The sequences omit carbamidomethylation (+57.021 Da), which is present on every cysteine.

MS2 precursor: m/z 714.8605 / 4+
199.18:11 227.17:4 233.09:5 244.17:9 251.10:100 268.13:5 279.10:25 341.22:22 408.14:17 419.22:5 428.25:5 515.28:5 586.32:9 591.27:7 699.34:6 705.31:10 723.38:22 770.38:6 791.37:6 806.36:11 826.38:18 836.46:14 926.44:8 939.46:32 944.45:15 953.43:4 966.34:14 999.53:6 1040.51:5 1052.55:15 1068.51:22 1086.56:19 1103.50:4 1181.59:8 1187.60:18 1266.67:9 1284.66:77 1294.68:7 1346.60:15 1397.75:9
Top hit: DYEINRPTNNEILPTSYLHASSPPK, probability 0.99
Modifications: none
Molecular formula: C126H194N34O42
Precursor error: +1.4 ppm
Share of listed intensity explained: 64%
Precursor neutral mass: 2855.413 Da
Matched peaks:
199.18 11 ?
227.17 4 ?
233.09 5 ?
244.17 9 y2
251.10 100 a2
268.13 5 ?
279.10 25 b2
341.22 22 y3
408.14 17 b3
419.22 5 ?
428.25 5 y4
515.28 5 y5
586.32 9 y6
591.27 7 ?
699.34 6 int PTSYLH
705.31 10 ?
723.38 22 y7
770.38 6 ?
791.37 6 b6
806.36 11 ?
826.38 18 ?
836.46 14 y8
926.44 8 ?
939.46 32 ?
944.45 15 ?
953.43 4 ?
966.34 14 ?
999.53 6 y9
1040.51 5 ?
1052.55 15 ?
1068.51 22 ?
1086.56 19 y10
1103.50 4 b9
1181.59 8 ?
1187.60 18 y11
1266.67 9 ?
1284.66 77 y12
1294.68 7 ?
1346.60 15 b11
1397.75 9 y13
Probable co-eluting peptide: IIPGFM(ox)CQGGDFTNGDGTGGK, charge 3, m/z 715.65; its peaks: 227.17 is b2, 419.22 is y5, 591.27 is y7, 705.31 is y8, 806.36 is y9, 953.43 is y10

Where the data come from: The sample derives from Schistosoma mansoni. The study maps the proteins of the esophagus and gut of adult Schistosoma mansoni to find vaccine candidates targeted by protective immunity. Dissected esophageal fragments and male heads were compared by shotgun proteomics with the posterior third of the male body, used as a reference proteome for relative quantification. Protease for the digest: trypsin.